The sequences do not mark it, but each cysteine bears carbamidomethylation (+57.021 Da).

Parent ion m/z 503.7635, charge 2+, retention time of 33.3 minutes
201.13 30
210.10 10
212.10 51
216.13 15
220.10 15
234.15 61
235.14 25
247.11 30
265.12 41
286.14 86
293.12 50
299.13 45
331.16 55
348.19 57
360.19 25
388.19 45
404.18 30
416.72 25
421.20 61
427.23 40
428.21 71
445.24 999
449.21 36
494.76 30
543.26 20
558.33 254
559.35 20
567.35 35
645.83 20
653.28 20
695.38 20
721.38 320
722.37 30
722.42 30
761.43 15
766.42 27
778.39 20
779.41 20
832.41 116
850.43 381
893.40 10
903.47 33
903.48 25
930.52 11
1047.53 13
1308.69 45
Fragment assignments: PN internal (212.10), y2 (234.15), b3 (286.14), PNS internal (299.13), y3-17 (331.16), y3 (348.19), y7-18^2 (416.72), y4-18 (427.23), y4-17 (428.21), y4 (445.24), b4 (449.21), precursor-18^2 (494.76), y5 (558.33), y6 (721.38), y7-18 (832.41), y7 (850.43)
Possible identities:
- GVEYLPNSK (very high, 99%)
Mods: none
Calculated mass: 1005.5131 Da
Intensity explained: 77%
From protein: VWFD domain-containing protein (A0A8C7NCJ8)
Residues: 730-738
Species: Oncorhynchus mykiss

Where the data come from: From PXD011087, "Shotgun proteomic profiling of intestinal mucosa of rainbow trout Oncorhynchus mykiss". Taxonomy: Oncorhynchus mykiss. Recorded for this sample: material: posterior intestinal mucosa; treatment: Yersinia ruckeri biotype 2 (A7959-11) bath exposure; time: 3 days post exposure; extract: FASP tryptic digest. Proteolytic enzyme: trypsin. Instrument of acquisition: TripleTOF 5600.